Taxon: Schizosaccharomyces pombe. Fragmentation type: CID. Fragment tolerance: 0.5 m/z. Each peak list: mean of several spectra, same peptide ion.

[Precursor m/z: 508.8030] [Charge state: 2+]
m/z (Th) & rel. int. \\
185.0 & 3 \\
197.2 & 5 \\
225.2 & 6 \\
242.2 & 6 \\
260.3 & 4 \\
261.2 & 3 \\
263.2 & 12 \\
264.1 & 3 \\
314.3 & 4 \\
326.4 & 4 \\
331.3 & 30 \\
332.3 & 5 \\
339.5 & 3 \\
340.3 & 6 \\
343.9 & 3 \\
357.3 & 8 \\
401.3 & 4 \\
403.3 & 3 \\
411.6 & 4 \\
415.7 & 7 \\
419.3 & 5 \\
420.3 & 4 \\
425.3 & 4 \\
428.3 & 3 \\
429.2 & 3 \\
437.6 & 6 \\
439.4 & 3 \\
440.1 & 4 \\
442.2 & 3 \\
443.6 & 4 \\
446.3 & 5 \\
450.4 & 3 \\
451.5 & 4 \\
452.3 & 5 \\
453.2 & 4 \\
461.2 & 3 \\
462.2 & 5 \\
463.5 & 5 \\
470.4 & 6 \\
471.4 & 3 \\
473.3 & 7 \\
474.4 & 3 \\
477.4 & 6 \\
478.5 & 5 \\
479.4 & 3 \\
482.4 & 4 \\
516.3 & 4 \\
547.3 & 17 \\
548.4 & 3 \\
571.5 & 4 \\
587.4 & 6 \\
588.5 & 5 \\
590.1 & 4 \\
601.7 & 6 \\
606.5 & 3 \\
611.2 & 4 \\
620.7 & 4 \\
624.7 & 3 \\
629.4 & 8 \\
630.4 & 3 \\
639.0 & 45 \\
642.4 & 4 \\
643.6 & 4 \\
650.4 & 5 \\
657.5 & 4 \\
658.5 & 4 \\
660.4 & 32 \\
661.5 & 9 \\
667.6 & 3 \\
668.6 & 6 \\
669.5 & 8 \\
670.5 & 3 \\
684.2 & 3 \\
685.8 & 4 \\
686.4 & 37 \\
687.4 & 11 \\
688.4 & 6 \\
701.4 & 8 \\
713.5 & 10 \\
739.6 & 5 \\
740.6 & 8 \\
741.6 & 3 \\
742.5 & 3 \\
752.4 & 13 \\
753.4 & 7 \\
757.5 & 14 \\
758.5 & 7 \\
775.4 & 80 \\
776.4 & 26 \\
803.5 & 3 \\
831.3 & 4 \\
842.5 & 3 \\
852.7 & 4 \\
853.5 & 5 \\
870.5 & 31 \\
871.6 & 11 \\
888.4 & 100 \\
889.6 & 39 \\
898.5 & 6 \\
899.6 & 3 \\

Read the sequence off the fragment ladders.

Precursor at m/z 508.8030 and 2+, hence neutral mass 1015.591 Da.

Reading from the C-terminal end, the y series starts at water plus a proton (19.018):
y2 260.3: +241.3 = perhaps K/Q + L/I (order unknown)
y3 331.3: +71.0 = A
y4 446.3: +115.0 = D
y5 547.3: +101.0 = T
y6 660.4: +113.1 = L/I
y7 775.4: +115.0 = D
y8 888.4: +113.0 = L/I
From the final y ion to the whole peptide (MH+): 128.2 = K/Q

We read the b series from the N-terminus, starting from a proton (1.007):
b? 357.3: +356.3 = a gap that this step does not resolve
b? 470.4: +113.1 = L/I
b? 686.4: +216.0 = perhaps C + L/I, or D + T, or E + S (order unknown)
b? 757.5: +71.1 = A
b? 870.5: +113.0 = L/I
(MH+ - H2O) less the final b ion: 128.1 = K/Q

KLDITDAIK matches; calculated mass 1015.591 Da. Caveat: nothing in these steps tells L from I or K from Q.

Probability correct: 99%
Interpreted peaks: y2 = 260.3, y3 = 331.3, y4 = 446.3, y5 = 547.3, y6 = 660.4, y7 = 775.4, y8 = 888.4, b3 = 357.3, b4 = 470.4, b6 = 686.4, b7 = 757.5, b8 = 870.5, y4-H2O = 428.3, y6-H2O = 642.4, b2-NH3 = 225.2, b4-H2O = 452.3, b6-NH3 = 669.5, b8-NH3 = 853.5, y5 13C = 548.4, y6 13C = 661.5, b6-NH3 13C = 670.5, b6 13C = 687.4, b7 13C = 758.5, y7 13C = 776.4, b8 13C = 871.6, y8 13C = 889.6